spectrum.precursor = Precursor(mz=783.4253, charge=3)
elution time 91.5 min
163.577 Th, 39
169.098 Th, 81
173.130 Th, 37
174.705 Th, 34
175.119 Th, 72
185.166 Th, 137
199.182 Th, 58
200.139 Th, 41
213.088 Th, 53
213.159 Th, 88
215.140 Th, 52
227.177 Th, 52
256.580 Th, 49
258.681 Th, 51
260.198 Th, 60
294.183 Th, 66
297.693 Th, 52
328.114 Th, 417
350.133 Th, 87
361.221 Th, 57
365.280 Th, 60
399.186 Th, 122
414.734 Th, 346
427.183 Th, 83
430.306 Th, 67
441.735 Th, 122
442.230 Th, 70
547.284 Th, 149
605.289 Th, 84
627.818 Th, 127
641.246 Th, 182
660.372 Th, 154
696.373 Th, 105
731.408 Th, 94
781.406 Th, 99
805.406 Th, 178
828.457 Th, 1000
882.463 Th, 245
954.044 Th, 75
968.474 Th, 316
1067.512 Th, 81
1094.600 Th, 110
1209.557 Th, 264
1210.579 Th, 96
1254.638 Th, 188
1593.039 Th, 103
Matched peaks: 169.098 PA internal; 175.119 y1; 185.166 a2; 213.088 PD internal; 213.159 b2; 215.140 LT internal; 294.183 PPV internal; 328.114 PDD internal; 361.221 y3; 414.734 y8^2; 427.183 PDDV internal; 547.284 y5; 627.818 y12^2; 660.372 y6; 731.408 y7; 828.457 y8; 1094.600 b11; 1254.638 y12
Peptide matches:
  VLPPVSTEGLTPDDVPALADSVR, probability 90%
Modified residues: none | Molecular formula: C103H170N26O36 | Matched intensity: 54% | Bonds covered: 8 of 22 | From protein: 1-acyl-sn-glycerol-3-phosphate acyltransferase alpha (Agpat1, O35083) | Protein positions: 231-253 | Order not shown by the fragments: V1-L2, P3-T11, P12-V15, A19-D20, S21-V22

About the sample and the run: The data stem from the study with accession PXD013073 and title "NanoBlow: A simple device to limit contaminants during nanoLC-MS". The biological material was derived from Mus musculus. Experimental condition: material: brain tryptic digest; dose: 100 ng peptide injected. The digesting enzyme was trypsin. Measured on Q Exactive (HCD).